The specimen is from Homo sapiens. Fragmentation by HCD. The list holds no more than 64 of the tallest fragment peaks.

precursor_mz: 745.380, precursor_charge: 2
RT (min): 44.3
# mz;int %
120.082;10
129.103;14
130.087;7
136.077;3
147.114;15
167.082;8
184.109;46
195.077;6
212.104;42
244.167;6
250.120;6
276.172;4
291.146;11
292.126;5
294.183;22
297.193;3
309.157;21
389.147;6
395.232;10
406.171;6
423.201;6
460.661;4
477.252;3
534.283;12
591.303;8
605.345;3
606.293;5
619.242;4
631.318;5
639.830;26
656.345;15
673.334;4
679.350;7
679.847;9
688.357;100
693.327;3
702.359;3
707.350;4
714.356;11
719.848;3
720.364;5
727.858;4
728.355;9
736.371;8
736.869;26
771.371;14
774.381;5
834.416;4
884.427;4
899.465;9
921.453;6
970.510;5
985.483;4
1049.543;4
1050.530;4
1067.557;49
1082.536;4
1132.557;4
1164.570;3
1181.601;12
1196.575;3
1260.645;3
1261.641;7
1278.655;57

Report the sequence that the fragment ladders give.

Given a precursor m/z of 745.380 and a charge of 2+, the neutral mass equals 1488.745 Da.

y series read C-terminus first; origin at water plus a proton (19.018):
y1 147.114: +128.096 = K
y2 294.183: +147.069 = F
y3 395.232: +101.049 = T
y5 656.345: +261.113 = possibly F + N (order not shown)
y6 771.371: +115.026 = D
y7 899.465: +128.094 = K
y8 970.510: +71.045 = A
y9 1067.557: +97.047 = P
y10 1181.601: +114.044 = N
y11 1278.655: +97.054 = P
Spacing between the final y ion and MH+: 211.10 = possibly N + P (order not shown)

The b ladder begins at 1.007 (a proton) and is read from the N-terminus:
b2 212.104: +211.097 = possibly N + P (order not shown)
b3 309.157: +97.053 = P
b4 423.201: +114.044 = N
b? 834.416: +411.215 = an unassigned stretch
b? 1196.575: +362.159 = an unassigned stretch
The last b ion falls 275.17 short of MH+ minus water, which corresponds to possibly F + K (order not shown)

Sequence with mass gaps: [211.097 Da]PNPAKD[261.113 Da]TFK.

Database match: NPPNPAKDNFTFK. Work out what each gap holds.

NP accounts for the 211.097 gap (calc. 211.096).
NF accounts for the 261.113 gap (calc. 261.111).
Its calculated mass is 1488.736 Da, and the precursor gives 1488.745.

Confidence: very high, 99%
Peak labels: 147.11: y_1, 294.18: y_2, 395.23: y_3, 656.35: y_5, 771.37: y_6, 899.47: y_7, 970.51: y_8, 1067.56: y_9, 534.28: y_9^2, 1181.60: y_10, 591.30: y_10^2, 1278.66: y_11, 639.83: y_11^2, 688.36: y_12^2, 212.10: b_2, 309.16: b_3, 423.20: b_4, 834.42: b_8, 1196.58: b_11, 129.10: y_1-H2O, 130.09: y_1-NH3, 276.17: y_2-H2O, 1049.54: y_9-H2O, 1050.53: y_9-NH3, 1164.57: y_10-NH3, 1260.65: y_11-H2O, 631.32: y_11-NH3^2, 679.35: y_12-H2O^2, 679.85: y_12-NH3^2, 195.08: b_2-NH3, 291.15: b_3-H2O, 406.17: b_4-NH3, 702.36: b_7-NH3, 184.11: a_2, 736.37: precursor-H2O^2, 736.87: precursor-NH3^2, 297.19: internal PAK, 605.35: internal PPNPAK, 673.33: internal PAKDNF, 120.08: imm(F)